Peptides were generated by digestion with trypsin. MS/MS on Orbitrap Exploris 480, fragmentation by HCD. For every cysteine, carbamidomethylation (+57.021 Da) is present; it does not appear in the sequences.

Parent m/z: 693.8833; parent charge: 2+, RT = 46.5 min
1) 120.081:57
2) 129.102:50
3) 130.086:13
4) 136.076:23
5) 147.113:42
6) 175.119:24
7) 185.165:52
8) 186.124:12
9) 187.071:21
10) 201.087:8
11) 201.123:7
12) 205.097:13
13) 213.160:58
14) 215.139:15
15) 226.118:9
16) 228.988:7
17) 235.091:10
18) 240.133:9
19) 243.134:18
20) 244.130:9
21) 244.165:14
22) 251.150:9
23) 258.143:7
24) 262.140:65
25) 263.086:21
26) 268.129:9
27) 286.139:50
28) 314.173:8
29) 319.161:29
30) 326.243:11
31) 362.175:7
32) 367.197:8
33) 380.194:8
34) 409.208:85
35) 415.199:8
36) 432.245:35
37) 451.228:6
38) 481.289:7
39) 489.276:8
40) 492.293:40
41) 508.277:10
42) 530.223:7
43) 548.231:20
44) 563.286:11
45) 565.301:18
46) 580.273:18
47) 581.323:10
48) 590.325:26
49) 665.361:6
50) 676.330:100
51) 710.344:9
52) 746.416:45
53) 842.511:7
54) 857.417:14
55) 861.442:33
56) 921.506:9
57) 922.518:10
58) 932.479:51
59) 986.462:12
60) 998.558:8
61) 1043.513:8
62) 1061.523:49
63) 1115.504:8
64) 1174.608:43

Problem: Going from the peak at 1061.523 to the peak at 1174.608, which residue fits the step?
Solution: Peak-to-peak difference 113.085; matches leucine or isoleucine (L/I), residue mass 113.084.

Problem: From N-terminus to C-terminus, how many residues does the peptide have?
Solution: It contains 14 residues.

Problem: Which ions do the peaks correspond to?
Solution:
  175.119 y1
  185.165 a2
  213.160 b2
  226.118 GVS-H2O internal
  240.133 GVT-H2O internal
  244.130 GVS internal
  258.143 GVT internal
  314.173 IEA internal
  326.243 b3
  489.276 y5
  590.325 y6
  746.416 y8
  861.442 y9
  932.479 y10
  1043.513 y11-H2O
  1061.523 y11
  1174.608 y12

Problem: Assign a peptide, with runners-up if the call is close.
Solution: LVIEADGVTAGVSR (99%)

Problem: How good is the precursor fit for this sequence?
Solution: The theoretical value, m/z 693.8830, yields a relative error of +0.4 ppm.

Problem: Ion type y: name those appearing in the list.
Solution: y1, y5, y6, y8, y9, y10, y11 and y12.

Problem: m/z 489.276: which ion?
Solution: The peak at m/z 489.276 belongs to y5, i.e. the last 5 residues (AGVSR), charge 1+.